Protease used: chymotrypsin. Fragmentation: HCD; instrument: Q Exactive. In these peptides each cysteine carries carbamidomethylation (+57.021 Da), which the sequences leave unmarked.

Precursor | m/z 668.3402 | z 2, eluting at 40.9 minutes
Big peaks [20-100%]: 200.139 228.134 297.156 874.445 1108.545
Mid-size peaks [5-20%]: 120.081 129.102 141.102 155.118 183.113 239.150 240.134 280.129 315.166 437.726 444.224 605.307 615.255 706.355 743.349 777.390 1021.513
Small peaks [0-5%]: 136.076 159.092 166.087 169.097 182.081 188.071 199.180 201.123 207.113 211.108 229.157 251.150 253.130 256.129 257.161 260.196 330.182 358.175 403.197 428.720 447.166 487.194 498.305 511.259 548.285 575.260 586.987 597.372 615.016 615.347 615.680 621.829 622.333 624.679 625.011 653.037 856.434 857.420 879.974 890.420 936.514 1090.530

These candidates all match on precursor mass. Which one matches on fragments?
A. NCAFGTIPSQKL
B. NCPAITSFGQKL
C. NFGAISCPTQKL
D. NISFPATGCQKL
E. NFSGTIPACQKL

NISFPATGCQKL, candidate D. Matching the b and y ions to the spectrum gives 1 for A, 1 for B, 1 for C, 12 for D and 2 for E.

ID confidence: 0.99
Ion assignments: y2 = 260.20 | y4 = 548.29 | y5 = 605.31 | y6 = 706.36 | y7 = 777.39 | y8 = 874.45 | y8(2+) = 437.73 | y9 = 1021.51 | y9(2+) = 511.26 | y10 = 1108.55 | b2 = 228.13 | b3 = 315.17 | y8-H2O = 856.43 | y8-NH3 = 857.42 | y8-H2O(2+) = 428.72 | y10-H2O = 1090.53 | b2-NH3 = 211.11 | b3-H2O = 297.16 | b4-H2O = 444.22 | a2 = 200.14 | internal PA-CO = 141.10 | internal PA = 169.10 | internal IS-H2O = 183.11 | internal IS = 201.12 | internal QK = 257.16 | internal SFPA = 403.20 | internal TGCQ = 447.17 | internal PATGC = 487.19 | internal PATGCQ = 615.26 | Imm-F = 120.08